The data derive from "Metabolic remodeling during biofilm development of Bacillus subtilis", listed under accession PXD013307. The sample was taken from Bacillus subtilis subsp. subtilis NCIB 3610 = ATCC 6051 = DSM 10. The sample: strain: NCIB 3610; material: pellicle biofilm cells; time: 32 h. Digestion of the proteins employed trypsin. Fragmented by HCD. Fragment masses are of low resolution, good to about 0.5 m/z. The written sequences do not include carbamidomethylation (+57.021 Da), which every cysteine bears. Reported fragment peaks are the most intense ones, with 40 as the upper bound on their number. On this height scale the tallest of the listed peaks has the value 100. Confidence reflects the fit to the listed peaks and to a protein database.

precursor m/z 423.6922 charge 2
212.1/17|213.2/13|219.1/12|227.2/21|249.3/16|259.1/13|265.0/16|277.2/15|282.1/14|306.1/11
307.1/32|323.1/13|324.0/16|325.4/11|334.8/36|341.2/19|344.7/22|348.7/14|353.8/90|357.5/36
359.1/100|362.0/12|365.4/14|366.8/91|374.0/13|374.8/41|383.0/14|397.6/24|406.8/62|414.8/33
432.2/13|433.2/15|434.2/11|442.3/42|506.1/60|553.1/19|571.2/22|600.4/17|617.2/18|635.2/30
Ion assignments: y3 +PSR 359.1 | y4 +M[Oxidation] 506.1 | y5 +E 635.2 | y6^2+ +P 366.8 | b2 +NP 212.1 | y5-H2O 617.2 | b3-H2O 323.1 | b3-NH3 324.0 | b3 or y3-H2O 341.2 | parent-H2O^2+ 414.8
Top candidate: NPEM[Oxidation]PSR, 95%
Elemental formula: C33H55N11O13S; Calculated monoisotopic mass: 845.3702 Da; Share of listed intensity explained: 37%; Bond coverage: 4 of 6; Observed mass: 845.370 Da